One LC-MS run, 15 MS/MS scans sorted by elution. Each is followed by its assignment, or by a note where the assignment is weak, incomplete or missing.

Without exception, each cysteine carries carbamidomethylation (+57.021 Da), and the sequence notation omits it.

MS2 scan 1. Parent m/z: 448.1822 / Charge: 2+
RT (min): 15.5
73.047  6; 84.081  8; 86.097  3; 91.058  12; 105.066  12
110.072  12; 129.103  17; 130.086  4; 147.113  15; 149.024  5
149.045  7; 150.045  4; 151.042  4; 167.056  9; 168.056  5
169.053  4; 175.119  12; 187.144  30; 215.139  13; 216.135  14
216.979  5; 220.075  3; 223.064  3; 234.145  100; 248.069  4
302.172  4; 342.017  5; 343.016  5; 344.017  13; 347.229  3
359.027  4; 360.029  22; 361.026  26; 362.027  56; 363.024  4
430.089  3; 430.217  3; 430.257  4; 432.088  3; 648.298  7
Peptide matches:
#1 SCSQEER | probable, 85%
Theoretical neutral mass: 894.3501 Da
Stretches of unproven order: S1-C2, S3-E6
Ions assigned:
- 175.119: y1
- 220.075: a2
- 248.069: b2
- 648.298: y5

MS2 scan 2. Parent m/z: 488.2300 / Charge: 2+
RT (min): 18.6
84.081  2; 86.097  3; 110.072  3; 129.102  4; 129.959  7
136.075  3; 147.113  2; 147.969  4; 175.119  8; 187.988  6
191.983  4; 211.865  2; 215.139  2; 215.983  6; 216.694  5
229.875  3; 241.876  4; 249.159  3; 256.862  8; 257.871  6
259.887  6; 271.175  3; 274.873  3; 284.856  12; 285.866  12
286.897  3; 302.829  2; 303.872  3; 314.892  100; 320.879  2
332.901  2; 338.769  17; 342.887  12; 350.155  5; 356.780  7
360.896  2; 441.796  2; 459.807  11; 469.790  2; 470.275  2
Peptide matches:
#1 YLHEEER | probable, 85%
Theoretical neutral mass: 974.4458 Da
Stretches of unproven order: Y1-L2, H3-E6
Ions assigned:
- 86.097: imm. L/I
- 110.072: imm. H
- 136.075: imm. Y
- 175.119: y1
- 249.159: a2
- 350.155: y5++

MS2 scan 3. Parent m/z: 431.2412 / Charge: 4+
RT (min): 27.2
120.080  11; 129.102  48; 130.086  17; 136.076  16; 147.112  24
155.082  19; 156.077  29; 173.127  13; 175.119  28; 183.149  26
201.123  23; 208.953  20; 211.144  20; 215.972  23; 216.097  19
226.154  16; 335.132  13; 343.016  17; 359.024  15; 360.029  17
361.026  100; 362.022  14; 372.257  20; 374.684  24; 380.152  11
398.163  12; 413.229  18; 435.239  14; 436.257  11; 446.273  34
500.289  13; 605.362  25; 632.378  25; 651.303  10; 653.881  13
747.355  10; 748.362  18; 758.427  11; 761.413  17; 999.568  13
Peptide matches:
#1 EATNPPIIQEEKPKK | probable, 90%
Theoretical neutral mass: 1720.9359 Da
Stretches of unproven order: E1-A2, T3-N4, P6-I7, I8-Q9, E10-K12, P13-K14
Ions assigned:
- 129.102: y1-H2O
- 130.086: y1-NH3
- 147.112: y1
- 372.257: y3
- 398.163: b4-H2O
- 435.239: y7-NH3++
- 436.257: y11+++
- 500.289: y8++
- 605.362: y10++
- 653.881: y11++
- 758.427: y6
- 761.413: y13++
- 999.568: y8

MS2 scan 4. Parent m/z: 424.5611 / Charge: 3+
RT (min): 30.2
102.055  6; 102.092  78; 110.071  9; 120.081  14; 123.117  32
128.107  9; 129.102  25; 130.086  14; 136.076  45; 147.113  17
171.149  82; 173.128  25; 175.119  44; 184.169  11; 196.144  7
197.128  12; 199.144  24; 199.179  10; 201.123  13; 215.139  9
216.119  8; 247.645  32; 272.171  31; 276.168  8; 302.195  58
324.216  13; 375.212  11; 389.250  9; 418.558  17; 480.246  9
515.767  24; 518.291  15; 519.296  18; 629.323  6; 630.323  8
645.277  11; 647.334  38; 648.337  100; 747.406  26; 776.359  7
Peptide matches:
#1 QLAALREEADR | probable, 90%
Theoretical neutral mass: 1270.6630 Da
Stretches of unproven order: Q1-L2, A4-D10
Ions assigned:
- 102.055: imm. E
- 175.119: y1
- 418.558: parent-H2O+++
- 480.246: y8++
- 515.767: y9++

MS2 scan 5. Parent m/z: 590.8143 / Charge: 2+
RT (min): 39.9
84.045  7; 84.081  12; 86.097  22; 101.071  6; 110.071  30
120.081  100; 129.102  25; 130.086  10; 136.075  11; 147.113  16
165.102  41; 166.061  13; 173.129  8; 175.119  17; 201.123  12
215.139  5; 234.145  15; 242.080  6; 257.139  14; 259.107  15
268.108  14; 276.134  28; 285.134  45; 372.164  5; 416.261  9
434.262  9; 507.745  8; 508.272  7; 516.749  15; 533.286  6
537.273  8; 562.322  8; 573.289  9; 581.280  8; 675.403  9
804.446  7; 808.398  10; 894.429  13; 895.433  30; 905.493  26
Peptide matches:
#1 FQTEIQTVSK | secure, 99%
Theoretical neutral mass: 1179.6136 Da
Stretches of unproven order: F1-Q2, T7-V8
Ions assigned:
- 84.045: imm. E-H2O
- 84.081: imm. K-NH3
- 86.097: imm. L/I
- 101.071: imm. Q
- 120.081: imm. F
- 129.102: y1-H2O
- 130.086: y1-NH3
- 147.113: y1
- 173.129: internal-TV-CO
- 201.123: internal-TV
- 234.145: y2
- 259.107: b2-NH3
- 276.134: b2
- 434.262: y4
- 508.272: y9-H2O++
- 562.322: y5
- 675.403: y6
- 804.446: y7
- 905.493: y8

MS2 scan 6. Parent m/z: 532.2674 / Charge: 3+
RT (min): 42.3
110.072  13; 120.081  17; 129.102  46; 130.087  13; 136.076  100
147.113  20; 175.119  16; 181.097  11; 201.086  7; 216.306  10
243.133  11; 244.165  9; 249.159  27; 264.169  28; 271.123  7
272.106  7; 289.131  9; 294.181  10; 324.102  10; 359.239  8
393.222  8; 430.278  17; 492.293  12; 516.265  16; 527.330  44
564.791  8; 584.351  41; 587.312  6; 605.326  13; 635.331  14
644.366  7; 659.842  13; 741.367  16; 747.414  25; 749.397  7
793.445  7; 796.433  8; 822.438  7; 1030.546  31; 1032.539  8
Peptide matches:
#1 EEYPDKNQVVFAR | probable, 90%
Theoretical neutral mass: 1593.7787 Da
Stretches of unproven order: E1-Y3, P4-V9, F11-A12
Ions assigned:
- 120.081: imm. F
- 136.076: imm. Y
- 175.119: y1
- 393.222: y3
- 492.293: y4
- 587.312: y10++
- 659.842: y11-H2O++

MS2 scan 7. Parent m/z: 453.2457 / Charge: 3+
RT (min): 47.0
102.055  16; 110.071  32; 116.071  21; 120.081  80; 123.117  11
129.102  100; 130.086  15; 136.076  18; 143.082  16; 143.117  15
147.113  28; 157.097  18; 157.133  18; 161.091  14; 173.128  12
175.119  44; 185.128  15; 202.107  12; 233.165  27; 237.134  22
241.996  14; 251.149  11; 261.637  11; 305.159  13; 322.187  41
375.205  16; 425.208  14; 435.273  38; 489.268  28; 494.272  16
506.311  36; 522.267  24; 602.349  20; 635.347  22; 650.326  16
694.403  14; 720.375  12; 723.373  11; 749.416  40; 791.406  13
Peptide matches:
#1 STVHLGQEAIFR | secure, 99%
Theoretical neutral mass: 1356.7150 Da
Stretches of unproven order: S1-H4, L5-Q7
Ions assigned:
- 102.055: imm. E
- 110.071: imm. H
- 120.081: imm. F
- 161.091: a2
- 175.119: y1
- 305.159: y2-NH3
- 322.187: y2
- 425.208: b4
- 435.273: y3
- 506.311: y4
- 635.347: y5
- 723.373: b7

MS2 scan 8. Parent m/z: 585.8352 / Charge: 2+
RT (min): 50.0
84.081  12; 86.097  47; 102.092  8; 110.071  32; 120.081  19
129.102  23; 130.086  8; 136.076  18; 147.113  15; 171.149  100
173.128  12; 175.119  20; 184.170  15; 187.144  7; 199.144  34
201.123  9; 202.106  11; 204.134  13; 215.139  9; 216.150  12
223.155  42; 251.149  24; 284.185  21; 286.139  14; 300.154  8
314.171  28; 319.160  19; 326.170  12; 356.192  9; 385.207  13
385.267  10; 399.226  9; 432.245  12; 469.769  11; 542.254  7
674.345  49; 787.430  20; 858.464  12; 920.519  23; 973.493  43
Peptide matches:
#1 HITLVFSPTR | uncertain, 60%
Ions assigned:
- 86.097: imm. L/I
- 110.071: imm. H
- 120.081: imm. F
- 175.119: y1
- 223.155: a2
- 251.149: b2
- 286.139: internal-SPT
- 356.192: y3-NH3
- 920.519: y8
Looks chimeric with: VVDALGNAIDGK, 2+, precursor 586.32. Ions: y1 147.113, b2 199.144, y2 204.134, b3 314.171, y3 319.160, b4 385.207, y4 432.245, y7 674.345, y8 787.430, y9 858.464, y10 973.493

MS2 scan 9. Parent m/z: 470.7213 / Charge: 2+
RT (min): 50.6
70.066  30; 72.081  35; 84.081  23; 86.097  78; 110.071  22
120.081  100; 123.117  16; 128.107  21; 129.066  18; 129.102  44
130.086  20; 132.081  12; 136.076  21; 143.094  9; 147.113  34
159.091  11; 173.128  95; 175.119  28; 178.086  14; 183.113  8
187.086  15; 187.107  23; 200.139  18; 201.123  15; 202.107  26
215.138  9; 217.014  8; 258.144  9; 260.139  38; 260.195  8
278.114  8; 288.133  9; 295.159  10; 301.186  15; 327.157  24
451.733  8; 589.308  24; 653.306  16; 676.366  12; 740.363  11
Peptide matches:
#1 TWPM(ox)FSR | favoured, 70%
Ions assigned:
- 70.066: imm. P
- 120.081: imm. F
- 159.091: imm. W
- 175.119: y1
- 260.139: a2
- 288.133: b2
- 295.159: y5-CH4SO++
- 327.157: y5++
- 589.308: y5-CH4SO
- 653.306: y5

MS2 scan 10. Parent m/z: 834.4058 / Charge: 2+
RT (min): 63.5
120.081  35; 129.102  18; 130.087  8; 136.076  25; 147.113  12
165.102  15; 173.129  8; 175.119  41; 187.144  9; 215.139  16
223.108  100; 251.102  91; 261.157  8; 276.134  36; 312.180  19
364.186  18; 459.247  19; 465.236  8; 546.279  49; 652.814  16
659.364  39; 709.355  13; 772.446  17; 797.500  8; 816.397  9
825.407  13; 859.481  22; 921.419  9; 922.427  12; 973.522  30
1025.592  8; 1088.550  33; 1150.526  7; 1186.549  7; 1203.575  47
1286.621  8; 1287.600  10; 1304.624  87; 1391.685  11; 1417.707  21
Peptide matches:
#1 SYITDDNSLLSFHR | secure, 99%
Theoretical neutral mass: 1666.7951 Da
Stretches of unproven order: S1-Y2
Ions assigned:
- 120.081: imm. F
- 136.076: imm. Y
- 175.119: y1
- 187.144: internal-IT-CO
- 215.139: internal-IT
- 223.108: a2
- 251.102: b2
- 312.180: y2
- 364.186: b3
- 459.247: y3
- 465.236: b4
- 546.279: y4
- 652.814: y11++
- 659.364: y5
- 709.355: y12++
- 772.446: y6
- 825.407: parent-H2O++
- 859.481: y7
- 973.522: y8
- 1088.550: y9
- 1186.549: y10-NH3
- 1203.575: y10
- 1286.621: y11-H2O
- 1287.600: y11-NH3
- 1304.624: y11
- 1417.707: y12

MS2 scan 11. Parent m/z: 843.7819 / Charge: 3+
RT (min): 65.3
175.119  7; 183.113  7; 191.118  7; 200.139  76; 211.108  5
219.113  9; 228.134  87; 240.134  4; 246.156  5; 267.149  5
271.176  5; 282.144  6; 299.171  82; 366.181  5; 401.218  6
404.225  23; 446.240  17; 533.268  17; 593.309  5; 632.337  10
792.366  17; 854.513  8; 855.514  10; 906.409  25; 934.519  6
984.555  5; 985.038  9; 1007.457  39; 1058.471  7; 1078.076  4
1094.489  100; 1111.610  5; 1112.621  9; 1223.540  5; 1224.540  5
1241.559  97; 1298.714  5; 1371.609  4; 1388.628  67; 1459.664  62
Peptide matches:
#1 VSSTWTTTTSATGLPTLEPAPVRR | uncertain, 60%
Ions assigned:
- 175.119: y1
- 404.225: y7-NH3++
- 934.519: y18++
- 985.038: y19++
- 1078.076: y20++
Looks chimeric with: NIAFFSTNCVEGTAR, 2+, precursor 843.90. Ions: b2 228.134, y2 246.156, b3 299.171, b4 446.240, y5 533.268, b5 593.309, y6 632.337, y7 792.366, y8 906.409, y9 1007.457, y10 1094.489, y11 1241.559, y12 1388.628, y13 1459.664

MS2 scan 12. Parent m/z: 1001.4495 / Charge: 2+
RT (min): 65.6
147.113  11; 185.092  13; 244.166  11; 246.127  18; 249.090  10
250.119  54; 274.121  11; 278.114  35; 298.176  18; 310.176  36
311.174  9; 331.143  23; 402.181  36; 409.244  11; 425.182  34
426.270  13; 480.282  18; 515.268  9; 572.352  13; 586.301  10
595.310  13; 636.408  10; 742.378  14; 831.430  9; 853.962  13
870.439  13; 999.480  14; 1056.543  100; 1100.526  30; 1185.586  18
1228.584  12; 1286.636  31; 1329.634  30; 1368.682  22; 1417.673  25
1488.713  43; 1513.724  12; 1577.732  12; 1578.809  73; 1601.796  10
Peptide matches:
#1 NYFTM(ox)TQTEQFDAVYK | secure, 99%
Theoretical neutral mass: 2000.8826 Da
Stretches of unproven order: N1-Y2, T4-M5
Ions assigned:
- 147.113: y1
- 250.119: a2
- 278.114: b2
- 310.176: y2
- 409.244: y3
- 425.182: b3
- 480.282: y4
- 595.310: y5
- 742.378: y6
- 870.439: y7
- 999.480: y8
- 1100.526: y9
- 1228.584: y10
- 1329.634: y11
- 1513.724: y13-CH4SO
Looks chimeric with: CIGAIAMTEPGAGSDLQGVR, 2+, precursor 1001.99. Ions: b2 274.121, b3 331.143, b4 402.181, b5 515.268, y5 572.352, b6 586.301, y8 831.430, y11 1056.543, y12 1185.586, y13 1286.636, y14 1417.673, y15 1488.713, y16 1601.796

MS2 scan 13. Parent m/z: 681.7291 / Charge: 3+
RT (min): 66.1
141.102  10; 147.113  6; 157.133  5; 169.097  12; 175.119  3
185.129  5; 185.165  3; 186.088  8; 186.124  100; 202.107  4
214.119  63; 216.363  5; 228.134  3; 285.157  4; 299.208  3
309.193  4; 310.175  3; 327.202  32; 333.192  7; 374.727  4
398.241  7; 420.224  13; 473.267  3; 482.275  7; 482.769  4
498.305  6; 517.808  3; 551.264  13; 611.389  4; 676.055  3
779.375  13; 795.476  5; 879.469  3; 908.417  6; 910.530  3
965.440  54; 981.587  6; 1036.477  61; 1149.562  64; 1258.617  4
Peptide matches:
#1 RLIDLHTNVATAVLEHIK | probable, 90%
Theoretical neutral mass: 2042.1637 Da
Stretches of unproven order: R1-D4, T7-N8, V9-A10, T11-I17
Ions assigned:
- 147.113: y1
- 374.727: b6++
- 473.267: b8-H2O++
- 482.275: b8++
- 498.305: b4
- 611.389: b5
- 676.055: parent-NH3+++
- 910.530: y8
Looks chimeric with: NVLAGEVEMSWK, 2+, precursor 681.84. Ions: b2 214.119, b3 327.202, y2 333.192, b4 398.241, y3 420.224, y4 551.264, y6 779.375, y7 908.417, y8 965.440, y9 1036.477, y10 1149.562

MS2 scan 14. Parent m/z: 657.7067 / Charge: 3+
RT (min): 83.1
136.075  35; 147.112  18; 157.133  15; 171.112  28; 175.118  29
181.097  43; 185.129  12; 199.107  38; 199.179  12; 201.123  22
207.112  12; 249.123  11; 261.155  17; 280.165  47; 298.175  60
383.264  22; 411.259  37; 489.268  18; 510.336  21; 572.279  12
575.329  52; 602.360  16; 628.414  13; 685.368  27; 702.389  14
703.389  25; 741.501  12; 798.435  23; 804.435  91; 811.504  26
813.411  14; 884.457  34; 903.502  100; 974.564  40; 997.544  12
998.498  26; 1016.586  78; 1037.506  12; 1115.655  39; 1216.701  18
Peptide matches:
#1 KQEWIQAIYSTIHLLK | secure, 99%
Theoretical neutral mass: 1970.0989 Da
Stretches of unproven order: K1-W4, S10-I12, H13-L15
Ions assigned:
- 136.075: imm. Y
- 147.112: y1
- 510.336: y4
- 572.279: b4
- 685.368: b5
- 811.504: y7
- 813.411: b6
- 884.457: b7
- 974.564: y8
- 997.544: b8

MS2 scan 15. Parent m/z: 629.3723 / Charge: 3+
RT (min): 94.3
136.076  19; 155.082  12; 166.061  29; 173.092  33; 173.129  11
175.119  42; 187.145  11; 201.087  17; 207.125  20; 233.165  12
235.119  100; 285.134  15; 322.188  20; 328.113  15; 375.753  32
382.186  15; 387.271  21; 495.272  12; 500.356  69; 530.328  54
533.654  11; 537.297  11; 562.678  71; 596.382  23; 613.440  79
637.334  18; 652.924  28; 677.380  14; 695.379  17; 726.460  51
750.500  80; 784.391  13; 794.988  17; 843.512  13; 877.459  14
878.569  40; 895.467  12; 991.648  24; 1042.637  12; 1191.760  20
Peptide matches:
#1 AEPHFLSILQHLLLVR | secure, 99%
Theoretical neutral mass: 1885.0938 Da
Stretches of unproven order: A1-E2, S7-I8, L9-Q10, L14-V15
Ions assigned:
- 173.092: a2
- 175.119: y1
- 201.087: b2
- 207.125: internal-PH-CO
- 235.119: internal-PH
- 285.134: internal-HF
- 375.753: y6++
- 382.186: internal-PHF
- 387.271: y3
- 495.272: internal-PHFL
- 500.356: y4
- 530.328: y13+++
- 562.678: y14+++
- 596.382: y10++
- 613.440: y5
- 637.334: b11++
- 652.924: y11++
- 726.460: y12++
- 750.500: y6
- 794.988: y13++
- 843.512: y14++
- 877.459: b8-H2O
- 895.467: b8
- 991.648: y8
- 1191.760: y10

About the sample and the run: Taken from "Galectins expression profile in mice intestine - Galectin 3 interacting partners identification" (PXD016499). In terms of species, the sample is from Mus musculus. Recorded for this sample: strain: C57BL/6; material: jejunum enterocytes. The protease used was trypsin. The spectra were recorded with HCD fragmentation.